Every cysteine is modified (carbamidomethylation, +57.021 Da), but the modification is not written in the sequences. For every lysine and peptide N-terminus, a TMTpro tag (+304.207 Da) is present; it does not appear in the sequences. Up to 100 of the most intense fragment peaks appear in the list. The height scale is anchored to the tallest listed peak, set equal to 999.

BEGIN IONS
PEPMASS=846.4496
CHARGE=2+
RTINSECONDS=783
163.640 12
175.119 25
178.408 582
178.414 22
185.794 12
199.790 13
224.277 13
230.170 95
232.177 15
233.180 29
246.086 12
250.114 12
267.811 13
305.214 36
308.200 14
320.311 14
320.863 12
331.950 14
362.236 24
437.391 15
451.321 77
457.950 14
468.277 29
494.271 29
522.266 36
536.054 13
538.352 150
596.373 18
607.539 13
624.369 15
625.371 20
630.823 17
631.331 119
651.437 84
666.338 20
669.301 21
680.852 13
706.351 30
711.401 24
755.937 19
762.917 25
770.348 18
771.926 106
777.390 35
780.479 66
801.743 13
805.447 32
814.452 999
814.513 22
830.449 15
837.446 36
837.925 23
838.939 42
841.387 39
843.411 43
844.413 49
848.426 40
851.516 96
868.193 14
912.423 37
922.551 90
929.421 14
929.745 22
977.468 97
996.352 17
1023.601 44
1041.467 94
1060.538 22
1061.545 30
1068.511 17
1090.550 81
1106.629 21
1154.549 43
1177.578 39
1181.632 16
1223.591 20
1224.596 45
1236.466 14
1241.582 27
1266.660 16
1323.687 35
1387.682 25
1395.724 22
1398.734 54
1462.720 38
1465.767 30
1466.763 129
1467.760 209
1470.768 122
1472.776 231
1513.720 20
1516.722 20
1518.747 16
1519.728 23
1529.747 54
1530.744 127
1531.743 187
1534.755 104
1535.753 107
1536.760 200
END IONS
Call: GCM(ox)TAAEISK [99%]
PTMs: oxidation on M3
Formula: C58[13C]14H124N14[15N]4O23S2
Theoretical neutral mass: 1690.8879 Da
Intensity explained: 40%
Bonds covered: 9 of 9
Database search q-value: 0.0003
Taxon: Homo sapiens
Measured neutral mass: 1690.885 Da
Ion assignments: p-CH4SO 2+ at 814.452, y2 at 538.352, b7-CH4SO at 977.468, y5 at 851.516, b7 at 1041.467, y6 at 922.551, y3 at 651.437, b8-CH4SO at 1090.550, y1 at 451.321, y4 at 780.479, y7 at 1023.601, b8 at 1154.549, b6-CH4SO at 848.426, b5 at 841.387, b9-CH4SO at 1177.578, b6 at 912.423, tag ion at 305.214, b2 at 522.266, p-H2O 2+ at 837.446, b5-CH4SO at 777.390, b4-CH4SO at 706.351, a2 at 494.271, b9 at 1241.582, b1 at 362.236, b3 at 669.301, b4 at 770.348, y9-CH4SO at 1266.660

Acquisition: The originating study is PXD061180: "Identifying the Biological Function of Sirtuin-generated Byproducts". The sample was sourced from Homo sapiens. Conditions of this sample: strain: HCT116; material: cell lysate; extract: soluble fraction after 48-58 °C heat gradient; multiplexed treatments: water control, O-acetyl-ADP-ribose, ADP-ribose, nicotinamide, NAD, AMP (1 mM each). Cleaved with trypsin. Run on Orbitrap Fusion Lumos, fragmented with HCD.